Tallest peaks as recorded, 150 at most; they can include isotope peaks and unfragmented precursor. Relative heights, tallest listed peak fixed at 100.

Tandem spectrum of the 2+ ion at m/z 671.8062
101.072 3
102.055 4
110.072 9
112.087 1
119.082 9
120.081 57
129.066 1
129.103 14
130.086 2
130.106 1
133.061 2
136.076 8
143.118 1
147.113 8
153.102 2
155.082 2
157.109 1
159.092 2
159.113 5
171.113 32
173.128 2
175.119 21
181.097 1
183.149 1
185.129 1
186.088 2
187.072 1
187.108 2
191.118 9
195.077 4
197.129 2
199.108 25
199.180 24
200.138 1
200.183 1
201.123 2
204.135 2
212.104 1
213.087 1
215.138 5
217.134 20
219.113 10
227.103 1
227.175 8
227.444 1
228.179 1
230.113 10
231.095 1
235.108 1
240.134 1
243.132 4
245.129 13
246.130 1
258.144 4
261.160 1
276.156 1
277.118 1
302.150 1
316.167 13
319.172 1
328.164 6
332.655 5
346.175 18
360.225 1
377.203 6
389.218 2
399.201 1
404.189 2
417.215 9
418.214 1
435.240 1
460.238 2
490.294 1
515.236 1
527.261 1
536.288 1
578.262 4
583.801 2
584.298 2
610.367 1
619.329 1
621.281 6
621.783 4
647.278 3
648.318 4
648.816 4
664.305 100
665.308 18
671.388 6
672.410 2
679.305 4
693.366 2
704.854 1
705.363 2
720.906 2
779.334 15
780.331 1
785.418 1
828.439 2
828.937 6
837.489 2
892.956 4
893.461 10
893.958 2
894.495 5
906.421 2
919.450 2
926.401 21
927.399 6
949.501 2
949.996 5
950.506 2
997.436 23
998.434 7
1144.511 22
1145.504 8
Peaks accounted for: y1 +R 175.119, y3 +ND 404.189, y5 +PY 664.305, y5++ 332.655, y6 +D 779.334, y7 +F 926.401, y8 +A 997.436, y9 +F 1144.511, y10++ +P 621.281, b2 +TP 199.108, b3 +F 346.175, b4 +A 417.215, b6 +FD 679.305, y1-H2O 157.109, y5-NH3 647.278, b2-H2O 181.097, b3-H2O 328.164, b4-H2O 399.201, a2 171.113, a4 389.218, FA-CO internal 191.118, DP internal 213.087, PF-CO internal 217.134, FA internal 219.113, PF internal 245.129, PFA internal 316.167, PFAFD internal 578.262, immonium R-NH3 112.087, immonium F 120.081, immonium Y 136.076, PF internal 13C 246.130, b4 13C 418.214, y10++ 13C 621.783, y5 13C 665.308, y6 13C 780.331, y7 13C 927.399, y8 13C 998.434, y9 13C 1145.504
Rank 1: TPFAFDPYNDR, 99%
Calculated mass: 1341.5990 Da
Matched intensity: 67%
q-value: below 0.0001
From protein: Transporter (MXAN_3744, Q1D5Z7)
Taxon: Myxococcus xanthus
Order taken from the database: P7-Y8, N9-D10

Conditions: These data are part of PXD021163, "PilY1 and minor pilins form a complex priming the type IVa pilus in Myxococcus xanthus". Taxon: Myxococcus xanthus DK 1622. Experimental condition: strain: DK1622 derivative. Proteins were cut into peptides with trypsin. These spectra were measured on Q Exactive.